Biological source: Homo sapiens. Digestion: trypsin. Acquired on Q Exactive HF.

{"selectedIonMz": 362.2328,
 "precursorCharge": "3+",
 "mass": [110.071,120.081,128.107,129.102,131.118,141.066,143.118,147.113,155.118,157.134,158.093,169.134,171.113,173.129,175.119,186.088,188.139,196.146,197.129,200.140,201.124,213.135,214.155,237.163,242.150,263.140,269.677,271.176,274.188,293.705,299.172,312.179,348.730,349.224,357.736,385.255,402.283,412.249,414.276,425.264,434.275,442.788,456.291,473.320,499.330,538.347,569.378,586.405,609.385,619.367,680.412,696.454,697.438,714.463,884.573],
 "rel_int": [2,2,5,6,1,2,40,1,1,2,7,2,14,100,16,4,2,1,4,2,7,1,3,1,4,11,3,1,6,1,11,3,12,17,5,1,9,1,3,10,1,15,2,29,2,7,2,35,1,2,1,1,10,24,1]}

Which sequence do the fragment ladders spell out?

With a charge of 3+, the precursor at m/z 362.2328 amounts to 1083.677 Da as a neutral molecule.

The y ladder begins at 19.018 (water plus a proton) and is read from the C-terminus:
y1 175.119: +156.101 = R
y2 274.188: +99.069 = V
y3 402.283: +128.095 = K
y4 473.320: +71.037 = A
y5 586.405: +113.085 = L/I
y6 714.463: +128.058 = Q
y8 884.573: +170.110 = possibly A + V, or G + L/I
The last y ion falls 200.11 short of MH+, which corresponds to possibly L/I + S, or T + V

Result: {200.11}{170.110}QLAKVR, incomplete where a mass is shown. Each L may be isoleucine.

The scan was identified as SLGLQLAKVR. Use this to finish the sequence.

200.11 Da is SL, whose residues add up to 200.116.
170.110 Da is GL, whose residues add up to 170.106.
Its calculated mass is 1083.676 Da, and the precursor gives 1083.677.

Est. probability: 99%
Peak identities: 143.118 LG-CO internal; 158.093 y1-NH3; 171.113 LG internal; 173.129 a2; 175.119 y1; 200.140 AK internal; 201.124 b2; 214.155 LQ-CO internal; 237.163 y4^2; 242.150 LQ internal; 274.188 y2; 293.705 y5^2; 299.172 GLQ internal; 349.224 y6-NH3^2; 357.736 y6^2; 385.255 y3-NH3; 402.283 y3; 414.276 y7^2; 434.275 y8-NH3^2; 442.788 y8^2; 456.291 y4-NH3; 473.320 y4; 499.330 y9^2; 569.378 y5-NH3; 586.405 y5; 697.438 y6-NH3; 714.463 y6; 884.573 y8